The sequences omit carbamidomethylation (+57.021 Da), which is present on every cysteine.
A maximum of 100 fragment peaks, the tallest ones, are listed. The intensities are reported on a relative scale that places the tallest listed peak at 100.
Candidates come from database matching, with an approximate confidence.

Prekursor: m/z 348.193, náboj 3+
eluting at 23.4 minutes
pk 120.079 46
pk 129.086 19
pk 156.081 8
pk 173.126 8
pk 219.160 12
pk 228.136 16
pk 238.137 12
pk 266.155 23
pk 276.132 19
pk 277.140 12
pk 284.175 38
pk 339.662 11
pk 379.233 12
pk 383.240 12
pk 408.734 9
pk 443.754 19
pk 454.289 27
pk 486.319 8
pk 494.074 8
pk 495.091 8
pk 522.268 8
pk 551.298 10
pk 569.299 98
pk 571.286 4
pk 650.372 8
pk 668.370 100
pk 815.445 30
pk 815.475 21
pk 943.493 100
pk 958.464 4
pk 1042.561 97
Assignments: 284.175 is y2 +HK; 383.240 is y3 +V; 569.299 is y5 +DA; 668.370 is y6 +V; 815.445 is y7 +F; 943.493 is y9 +GA; 228.136 is b3 +VGA; 551.298 is y5-H2O; 650.372 is y6-H2O; 571.286 is b6-H2O; 276.132 is internal GAF; 120.079 is Imm-F
Hits:
1. VGAFVDAVHK, 0.99
Chemical formula: C48H75N13O13
Cleavages seen: 6 of 9
Measured neutral mass: 1041.557 Da

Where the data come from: The protein sample was treated with trypsin for digestion.